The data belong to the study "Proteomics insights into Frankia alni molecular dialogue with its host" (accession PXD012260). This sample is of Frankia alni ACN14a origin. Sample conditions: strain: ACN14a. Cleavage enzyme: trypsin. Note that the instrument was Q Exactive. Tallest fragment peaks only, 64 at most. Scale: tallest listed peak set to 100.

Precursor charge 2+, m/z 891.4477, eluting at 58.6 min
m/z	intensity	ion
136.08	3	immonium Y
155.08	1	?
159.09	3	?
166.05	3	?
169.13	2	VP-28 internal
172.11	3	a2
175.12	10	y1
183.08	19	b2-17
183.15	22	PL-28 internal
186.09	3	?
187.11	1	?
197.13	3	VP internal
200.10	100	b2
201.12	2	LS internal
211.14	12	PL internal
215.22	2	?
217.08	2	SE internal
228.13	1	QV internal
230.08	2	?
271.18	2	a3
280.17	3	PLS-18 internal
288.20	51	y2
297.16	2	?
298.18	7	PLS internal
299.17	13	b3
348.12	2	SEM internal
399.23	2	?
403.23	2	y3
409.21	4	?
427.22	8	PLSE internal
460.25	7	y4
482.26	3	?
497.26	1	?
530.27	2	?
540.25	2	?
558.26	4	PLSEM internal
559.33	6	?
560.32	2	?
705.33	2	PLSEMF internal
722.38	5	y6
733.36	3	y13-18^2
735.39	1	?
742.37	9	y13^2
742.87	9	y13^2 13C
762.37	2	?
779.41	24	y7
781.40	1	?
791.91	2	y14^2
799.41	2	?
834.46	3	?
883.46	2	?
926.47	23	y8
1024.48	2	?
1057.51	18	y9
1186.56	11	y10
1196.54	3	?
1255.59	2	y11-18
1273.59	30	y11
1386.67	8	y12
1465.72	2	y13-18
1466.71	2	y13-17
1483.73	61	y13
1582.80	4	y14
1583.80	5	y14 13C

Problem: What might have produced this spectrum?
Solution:
#1 AQVPLSEMFGYVGDLR | firm, 99%

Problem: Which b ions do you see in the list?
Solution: b2 and b3.

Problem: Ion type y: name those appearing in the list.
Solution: y1, y2, y3, y4, y6, y7, y8, y9, y10, y11, y12, y13 and y14.